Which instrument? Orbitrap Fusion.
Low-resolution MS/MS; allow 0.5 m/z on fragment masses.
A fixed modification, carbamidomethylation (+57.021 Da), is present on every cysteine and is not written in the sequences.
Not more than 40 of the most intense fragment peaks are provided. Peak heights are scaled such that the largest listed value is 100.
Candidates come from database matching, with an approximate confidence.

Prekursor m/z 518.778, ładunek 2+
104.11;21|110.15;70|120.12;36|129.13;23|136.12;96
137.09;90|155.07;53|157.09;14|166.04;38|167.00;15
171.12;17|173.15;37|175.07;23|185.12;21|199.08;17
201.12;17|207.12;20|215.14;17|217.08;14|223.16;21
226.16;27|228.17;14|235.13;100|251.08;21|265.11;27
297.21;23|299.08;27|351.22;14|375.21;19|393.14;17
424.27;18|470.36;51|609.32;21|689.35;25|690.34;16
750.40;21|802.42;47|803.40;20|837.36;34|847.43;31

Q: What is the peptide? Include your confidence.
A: PHINFMAAK[Label:13C(6)15N(2)]
Match probability: 0.99

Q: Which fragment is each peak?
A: y_1 (155.07), y_2 (226.16), y_3 (297.21), y_6 (689.35), y_7 (802.42), y_8++ (470.36), b_2 (235.13), b_5 (609.32), b_2-H2O (217.08), a_2 (207.12), M immonium (104.11), H immonium (110.15), F immonium (120.12), y_7 M+1 (803.40)

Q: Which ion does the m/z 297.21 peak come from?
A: The m/z 297.21 peak is y_3, meaning the last 3 residues (AAK), charge 1+.

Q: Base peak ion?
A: It is b_2 at m/z 235.13: the first 2 residues (PH), charge 1+.

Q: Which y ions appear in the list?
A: y1, y2, y3, y6, y7 and y8.

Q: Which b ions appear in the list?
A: b2 and b5.